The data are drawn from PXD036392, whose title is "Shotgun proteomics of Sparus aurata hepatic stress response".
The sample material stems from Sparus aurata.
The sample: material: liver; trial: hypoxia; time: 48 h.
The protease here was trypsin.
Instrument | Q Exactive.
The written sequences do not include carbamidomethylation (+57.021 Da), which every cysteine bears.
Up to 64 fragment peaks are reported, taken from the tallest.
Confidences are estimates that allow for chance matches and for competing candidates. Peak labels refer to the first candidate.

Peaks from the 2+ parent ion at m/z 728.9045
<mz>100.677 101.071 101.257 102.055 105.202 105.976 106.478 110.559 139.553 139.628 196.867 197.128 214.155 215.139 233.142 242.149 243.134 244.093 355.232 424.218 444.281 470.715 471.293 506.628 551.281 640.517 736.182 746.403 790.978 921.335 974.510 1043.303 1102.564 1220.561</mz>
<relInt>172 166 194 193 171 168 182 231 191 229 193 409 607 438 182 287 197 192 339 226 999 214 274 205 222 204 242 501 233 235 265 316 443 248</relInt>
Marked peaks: y4 at 444.281; y7 at 746.403; y9 at 974.510; y10 at 1102.564; b2 at 242.149; b3 at 355.232; a1 at 101.071; a2 at 214.155
Best match: QLIQDISSQPSLK
Certainty: 90%
Formula: C63H109N17O22 | Error: +0.8 ppm | Matched intensity: 38% | Cleavages seen: 5 of 12 | Protein: Indoleamine 2,3-dioxygenase 1 (ido1, A0A671VJC2) | Taxon: Sparus aurata | Measured neutral mass: 1455.794 Da